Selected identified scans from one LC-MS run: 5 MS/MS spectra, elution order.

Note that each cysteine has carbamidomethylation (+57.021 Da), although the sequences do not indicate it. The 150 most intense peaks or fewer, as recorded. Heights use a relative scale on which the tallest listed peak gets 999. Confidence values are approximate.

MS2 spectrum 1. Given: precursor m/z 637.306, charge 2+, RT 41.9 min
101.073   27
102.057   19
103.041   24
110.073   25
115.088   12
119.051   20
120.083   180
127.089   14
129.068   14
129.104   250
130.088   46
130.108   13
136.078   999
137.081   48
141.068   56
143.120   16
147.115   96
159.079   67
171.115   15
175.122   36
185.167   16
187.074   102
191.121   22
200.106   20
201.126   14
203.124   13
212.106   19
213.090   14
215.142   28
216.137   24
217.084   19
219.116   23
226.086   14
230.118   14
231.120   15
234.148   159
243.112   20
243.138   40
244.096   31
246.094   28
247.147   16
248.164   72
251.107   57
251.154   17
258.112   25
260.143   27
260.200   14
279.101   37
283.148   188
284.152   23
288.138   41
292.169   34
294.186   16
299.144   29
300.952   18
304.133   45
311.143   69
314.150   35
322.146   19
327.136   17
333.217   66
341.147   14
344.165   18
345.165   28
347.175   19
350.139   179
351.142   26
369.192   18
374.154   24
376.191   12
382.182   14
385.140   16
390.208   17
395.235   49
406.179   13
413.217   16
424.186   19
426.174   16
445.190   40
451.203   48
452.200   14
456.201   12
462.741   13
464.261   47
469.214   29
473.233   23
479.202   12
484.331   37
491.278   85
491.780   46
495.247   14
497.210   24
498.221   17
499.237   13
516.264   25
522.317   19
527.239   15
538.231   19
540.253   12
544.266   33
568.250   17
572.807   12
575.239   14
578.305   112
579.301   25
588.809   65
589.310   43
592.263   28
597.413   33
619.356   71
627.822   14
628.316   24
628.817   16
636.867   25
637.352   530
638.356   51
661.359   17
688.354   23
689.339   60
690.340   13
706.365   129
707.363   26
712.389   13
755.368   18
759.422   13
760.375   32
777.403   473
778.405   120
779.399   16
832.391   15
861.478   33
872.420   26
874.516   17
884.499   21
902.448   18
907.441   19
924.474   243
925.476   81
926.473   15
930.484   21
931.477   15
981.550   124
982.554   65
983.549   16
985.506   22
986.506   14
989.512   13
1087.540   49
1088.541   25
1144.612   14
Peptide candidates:
- ADYFAQNMVSK	99%
Modifications: none | Explained intensity: 61%
Explained peaks: 147.115 is y1; 234.148 is y2; 333.217 is y3; 464.261 is y4; 578.305 is y5; 706.365 is y6; 777.403 is y7; 924.474 is y8; 462.741 is y8++; 1087.540 is y9; 187.074 is b2; 350.139 is b3; 497.210 is b4; 568.250 is b5; 129.104 is y1-H2O; 130.088 is y1-NH3; 216.137 is y2-H2O; 688.354 is y6-H2O; 689.339 is y6-NH3; 760.375 is y7-NH3; 907.441 is y8-NH3; 479.202 is b4-H2O; 159.079 is a2; 322.146 is a3; 469.214 is a4; 540.253 is a5; 191.121 is FA-CO internal; 200.106 is AQ internal; 203.124 is MV-CO internal; 219.116 is FA internal; 231.120 is MV internal; 243.112 is QN internal; 246.094 is NM internal; 251.107 is DY-CO internal; 279.101 is DY internal; 283.148 is YF-CO internal; 311.143 is YF internal; 314.150 is AQN internal; 345.165 is NMV internal; 347.175 is FAQ internal; 374.154 is QNM internal; 382.182 is YFA internal; 426.174 is DYF internal; 445.190 is AQNM internal; 101.073 is imm Q; 120.083 is imm F; 136.078 is imm Y; 130.108 is y1-H2O 13C; 137.081 is imm Y 13C; 284.152 is YF-CO internal 13C; 351.142 is b3 13C; 690.340 is y6-NH3 13C; 707.363 is y6 13C; 778.405 is y7 13C; 925.476 is y8 13C; 926.473 is y8 13C2; 1088.541 is y9 13C

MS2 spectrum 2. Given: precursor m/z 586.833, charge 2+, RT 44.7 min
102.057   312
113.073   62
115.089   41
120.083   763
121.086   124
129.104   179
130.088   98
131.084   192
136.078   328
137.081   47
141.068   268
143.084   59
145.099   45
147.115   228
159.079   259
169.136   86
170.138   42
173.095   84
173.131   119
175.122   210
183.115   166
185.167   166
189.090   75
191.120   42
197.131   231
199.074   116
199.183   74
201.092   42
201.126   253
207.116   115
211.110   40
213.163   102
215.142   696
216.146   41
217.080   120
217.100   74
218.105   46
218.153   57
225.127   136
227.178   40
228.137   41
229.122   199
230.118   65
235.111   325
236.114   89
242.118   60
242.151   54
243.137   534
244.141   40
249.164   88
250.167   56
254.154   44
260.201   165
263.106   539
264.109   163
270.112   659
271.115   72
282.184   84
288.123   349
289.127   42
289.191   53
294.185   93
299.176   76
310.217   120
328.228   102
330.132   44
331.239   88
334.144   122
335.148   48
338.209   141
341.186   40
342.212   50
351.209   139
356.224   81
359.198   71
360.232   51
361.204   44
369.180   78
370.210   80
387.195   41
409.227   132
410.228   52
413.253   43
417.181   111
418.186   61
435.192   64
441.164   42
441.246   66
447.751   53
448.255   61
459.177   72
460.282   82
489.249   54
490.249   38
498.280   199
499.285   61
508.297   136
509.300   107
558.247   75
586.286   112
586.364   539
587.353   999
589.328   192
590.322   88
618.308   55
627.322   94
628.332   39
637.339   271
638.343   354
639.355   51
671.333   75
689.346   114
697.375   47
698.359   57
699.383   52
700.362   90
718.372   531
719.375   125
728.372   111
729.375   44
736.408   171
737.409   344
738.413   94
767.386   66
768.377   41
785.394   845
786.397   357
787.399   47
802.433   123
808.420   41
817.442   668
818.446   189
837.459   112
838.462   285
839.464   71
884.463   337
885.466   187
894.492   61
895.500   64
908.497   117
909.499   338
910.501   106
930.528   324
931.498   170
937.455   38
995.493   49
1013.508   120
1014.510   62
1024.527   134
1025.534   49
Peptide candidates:
- ELIVEEEAIK	99%
Modifications: none | Explained intensity: 23% | Protein's organism: Carnobacterium divergens
Explained peaks: 147.115 is y1; 260.201 is y2; 331.239 is y3; 460.282 is y4; 589.328 is y5; 718.372 is y6; 817.442 is y7; 409.227 is y7++; 930.528 is y8; 243.137 is b2; 356.224 is b3; 129.104 is y1-H2O; 130.088 is y1-NH3; 700.362 is y6-H2O; 225.127 is b2-H2O; 338.209 is b3-H2O; 102.057 is a1; 215.142 is a2; 328.228 is a3; 330.132 is EEA internal; 459.177 is EEEA internal; 216.146 is a2 13C; 244.141 is b2 13C; 719.375 is y6 13C; 818.446 is y7 13C
Probable second peptide in the scan: ASEVGTEFGFK [z=2] - 159.079 is b2; 288.123 is b3; 294.185 is y2; 351.209 is y3; 387.195 is b4; 498.280 is y4; 627.322 is y5; 728.372 is y6; 785.394 is y7; 884.463 is y8; 1013.508 is y9

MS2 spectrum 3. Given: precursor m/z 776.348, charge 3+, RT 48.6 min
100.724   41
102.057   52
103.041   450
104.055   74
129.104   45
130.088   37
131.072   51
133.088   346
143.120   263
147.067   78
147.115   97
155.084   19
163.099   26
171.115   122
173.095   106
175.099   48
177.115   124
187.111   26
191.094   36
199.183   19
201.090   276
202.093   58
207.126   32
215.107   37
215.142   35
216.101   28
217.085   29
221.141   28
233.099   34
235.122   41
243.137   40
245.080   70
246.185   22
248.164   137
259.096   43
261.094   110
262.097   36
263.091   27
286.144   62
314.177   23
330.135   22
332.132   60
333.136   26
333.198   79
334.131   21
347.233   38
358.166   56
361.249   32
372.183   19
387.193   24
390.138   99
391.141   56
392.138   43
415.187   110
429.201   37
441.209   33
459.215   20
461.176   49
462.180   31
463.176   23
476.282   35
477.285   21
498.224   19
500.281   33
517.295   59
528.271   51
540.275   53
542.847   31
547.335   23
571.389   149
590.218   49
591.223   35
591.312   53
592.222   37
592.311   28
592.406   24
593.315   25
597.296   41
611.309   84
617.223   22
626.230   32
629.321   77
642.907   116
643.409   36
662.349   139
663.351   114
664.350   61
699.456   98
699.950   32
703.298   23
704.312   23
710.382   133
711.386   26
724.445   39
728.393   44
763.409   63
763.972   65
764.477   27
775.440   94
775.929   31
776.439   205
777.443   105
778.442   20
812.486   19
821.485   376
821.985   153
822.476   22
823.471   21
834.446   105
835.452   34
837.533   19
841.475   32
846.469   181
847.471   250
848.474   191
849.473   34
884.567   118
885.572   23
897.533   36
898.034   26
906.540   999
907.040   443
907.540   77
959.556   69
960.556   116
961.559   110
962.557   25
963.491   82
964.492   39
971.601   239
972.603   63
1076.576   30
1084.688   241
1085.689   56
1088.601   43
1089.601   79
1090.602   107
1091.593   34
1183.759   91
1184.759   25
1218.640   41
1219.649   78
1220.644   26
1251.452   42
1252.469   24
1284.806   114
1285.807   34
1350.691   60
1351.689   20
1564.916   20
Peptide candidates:
- VDGM(+15.99)FHCGDSELEATDTIWK	90%
Modifications: oxidation on M4 | Explained intensity: 11% | Protein's organism: Carnobacterium divergens
Explained peaks: 147.115 is y1; 333.198 is y2; 547.335 is y4; 662.349 is y5; 763.409 is y6; 834.446 is y7; 963.491 is y8; 1076.576 is y9; 215.107 is b2; 703.298 is b6; 1251.452 is b11; 626.230 is b11++; 129.104 is y1-H2O; 130.088 is y1-NH3; 617.223 is b11-H2O++; 187.111 is a2; 102.057 is imm E; 104.055 is imm M; 663.351 is y5 13C; 664.350 is y5 13C2; 835.452 is y7 13C; 964.492 is y8 13C
Probable second peptide in the scan: AEMEEIALADETVK [z=2] - 201.090 is b2; 246.185 is y2; 332.132 is b3; 347.233 is y3; 461.176 is b4; 590.218 is b5; 846.469 is y8; 959.556 is y9; 1088.601 is y10

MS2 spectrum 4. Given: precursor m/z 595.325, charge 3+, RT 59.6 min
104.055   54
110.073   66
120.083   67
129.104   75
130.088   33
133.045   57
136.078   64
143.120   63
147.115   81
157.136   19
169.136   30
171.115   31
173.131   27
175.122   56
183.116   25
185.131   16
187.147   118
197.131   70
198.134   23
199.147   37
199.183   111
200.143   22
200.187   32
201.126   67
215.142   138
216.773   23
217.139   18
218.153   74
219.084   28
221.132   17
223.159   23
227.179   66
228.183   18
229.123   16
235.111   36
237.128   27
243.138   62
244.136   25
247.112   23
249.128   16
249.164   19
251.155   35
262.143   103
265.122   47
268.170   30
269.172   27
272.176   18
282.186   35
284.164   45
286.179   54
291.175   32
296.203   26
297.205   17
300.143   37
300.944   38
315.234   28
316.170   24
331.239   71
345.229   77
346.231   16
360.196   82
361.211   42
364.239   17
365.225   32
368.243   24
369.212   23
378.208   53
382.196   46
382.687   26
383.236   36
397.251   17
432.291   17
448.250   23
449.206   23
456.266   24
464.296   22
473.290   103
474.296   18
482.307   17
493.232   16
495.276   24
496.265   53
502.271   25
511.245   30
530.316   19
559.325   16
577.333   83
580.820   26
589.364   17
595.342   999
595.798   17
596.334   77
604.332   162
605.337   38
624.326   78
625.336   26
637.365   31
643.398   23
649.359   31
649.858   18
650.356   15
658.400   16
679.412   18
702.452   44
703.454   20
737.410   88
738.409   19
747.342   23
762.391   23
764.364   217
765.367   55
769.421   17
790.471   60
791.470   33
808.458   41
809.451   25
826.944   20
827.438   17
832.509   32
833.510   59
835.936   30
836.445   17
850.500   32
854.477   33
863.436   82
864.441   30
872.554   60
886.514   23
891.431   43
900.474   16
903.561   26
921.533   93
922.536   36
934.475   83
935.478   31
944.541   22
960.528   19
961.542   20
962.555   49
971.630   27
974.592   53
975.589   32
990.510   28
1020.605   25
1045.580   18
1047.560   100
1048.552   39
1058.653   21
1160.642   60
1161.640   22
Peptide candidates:
- IEMLHILAVCMQGIR	99%
Modifications: only the fixed ones | Explained intensity: 32% | Protein's organism: Carnobacterium divergens
Explained peaks: 175.122 is y1; 345.229 is y3; 473.290 is y4; 604.332 is y5; 764.364 is y6; 382.687 is y6++; 863.436 is y7; 934.475 is y8; 1047.560 is y9; 1160.642 is y10; 580.820 is y10++; 649.359 is y11++; 835.936 is y14++; 243.138 is b2; 624.326 is b5; 737.410 is b6; 369.212 is b6++; 850.500 is b7; 921.533 is b8; 1020.605 is b9; 456.266 is y4-NH3; 747.342 is y6-NH3; 826.944 is y14-H2O++; 215.142 is a2; 596.334 is a5; 364.239 is LHI internal; 382.196 is MLH internal; 104.055 is imm M; 110.073 is imm H; 133.045 is imm C(cam); 346.231 is y3 13C; 474.296 is y4 13C; 605.337 is y5 13C; 649.858 is y11++ 13C; 650.356 is y11++ 13C2; 738.409 is b6 13C; 765.367 is y6 13C; 836.445 is y14++ 13C; 864.441 is y7 13C; 922.536 is b8 13C; 935.478 is y8 13C; 1161.640 is y10 13C

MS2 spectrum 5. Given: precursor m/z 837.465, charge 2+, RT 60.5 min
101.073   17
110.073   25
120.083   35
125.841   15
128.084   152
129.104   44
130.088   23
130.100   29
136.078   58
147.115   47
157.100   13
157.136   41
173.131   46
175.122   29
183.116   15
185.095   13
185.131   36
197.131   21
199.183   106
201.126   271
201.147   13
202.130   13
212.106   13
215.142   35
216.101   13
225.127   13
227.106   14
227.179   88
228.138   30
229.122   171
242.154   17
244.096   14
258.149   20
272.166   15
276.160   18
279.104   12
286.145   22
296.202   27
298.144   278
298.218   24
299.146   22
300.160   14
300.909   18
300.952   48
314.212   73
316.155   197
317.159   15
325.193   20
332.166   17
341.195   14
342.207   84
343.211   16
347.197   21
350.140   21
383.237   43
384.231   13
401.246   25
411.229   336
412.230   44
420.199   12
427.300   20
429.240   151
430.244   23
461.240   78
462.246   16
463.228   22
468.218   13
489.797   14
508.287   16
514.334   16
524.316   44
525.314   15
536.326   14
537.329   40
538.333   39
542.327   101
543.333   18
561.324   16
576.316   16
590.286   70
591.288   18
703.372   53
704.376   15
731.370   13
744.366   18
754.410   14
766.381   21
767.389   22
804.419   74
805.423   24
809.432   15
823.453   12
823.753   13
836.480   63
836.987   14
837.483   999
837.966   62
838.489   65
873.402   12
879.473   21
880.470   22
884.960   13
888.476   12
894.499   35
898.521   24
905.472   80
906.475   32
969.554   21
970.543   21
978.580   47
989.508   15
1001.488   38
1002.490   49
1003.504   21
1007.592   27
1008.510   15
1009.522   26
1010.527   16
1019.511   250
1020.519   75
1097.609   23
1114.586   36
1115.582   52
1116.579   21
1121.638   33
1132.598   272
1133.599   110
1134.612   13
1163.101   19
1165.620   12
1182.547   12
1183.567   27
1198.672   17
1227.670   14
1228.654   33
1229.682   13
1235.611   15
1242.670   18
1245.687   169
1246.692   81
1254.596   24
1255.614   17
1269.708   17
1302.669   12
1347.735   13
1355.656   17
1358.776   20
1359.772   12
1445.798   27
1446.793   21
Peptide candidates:
- DISIILNTTLENAEK	99%
Modifications: none | Explained intensity: 56% | Protein's organism: Carnobacterium divergens
Explained peaks: 147.115 is y1; 276.160 is y2; 347.197 is y3; 461.240 is y4; 590.286 is y5; 703.372 is y6; 804.419 is y7; 905.472 is y8; 1019.511 is y9; 1132.598 is y10; 1245.687 is y11; 1358.776 is y12; 1445.798 is y13; 229.122 is b2; 316.155 is b3; 429.240 is b4; 542.327 is b5; 129.104 is y1-H2O; 130.088 is y1-NH3; 258.149 is y2-H2O; 1002.490 is y9-NH3; 1114.586 is y10-H2O; 1115.582 is y10-NH3; 1227.670 is y11-H2O; 1228.654 is y11-NH3; 298.144 is b3-H2O; 411.229 is b4-H2O; 524.316 is b5-H2O; 201.126 is a2; 401.246 is a4; 514.334 is a5; 197.131 is TL-H2O internal; 199.183 is II-CO internal; 215.142 is TL internal; 216.101 is NT internal; 227.179 is II internal; 228.138 is LN internal; 244.096 is EN internal; 296.202 is ISI-H2O internal; 314.212 is ISI internal; 427.300 is ISII internal; 202.130 is a2 13C; 299.146 is b3-H2O 13C; 317.159 is b3 13C; 412.230 is b4-H2O 13C; 430.244 is b4 13C; 462.246 is y4 13C; 543.333 is b5 13C; 591.288 is y5 13C; 704.376 is y6 13C; 805.423 is y7 13C; 906.475 is y8 13C; 1020.519 is y9 13C; 1116.579 is y10-NH3 13C; 1133.599 is y10 13C; 1134.612 is y10 13C2; 1246.692 is y11 13C; 1359.772 is y12 13C; 1446.793 is y13 13C

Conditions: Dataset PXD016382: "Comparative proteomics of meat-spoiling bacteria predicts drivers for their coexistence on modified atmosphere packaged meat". Five meat-spoiling bacteria (Brochothrix thermosphacta and four lactic acid bacteria of the genera Carnobacterium and Leuconostoc) were grown in a meat simulation medium under constant aeration with air, 100% N2, 30% CO2/70% O2 or 30% CO2/70% N2. The study asks how oxygen and carbon dioxide reshape each species' proteome, using label-free quantitative proteomics of exponential-phase cells from triplicate cultures. Experimental condition: material: bacterial cells; medium: meat simulation medium; time: exponential growth phase. Digestion enzyme: trypsin. Fragment spectra were generated by HCD and measured on Q Exactive HF-X.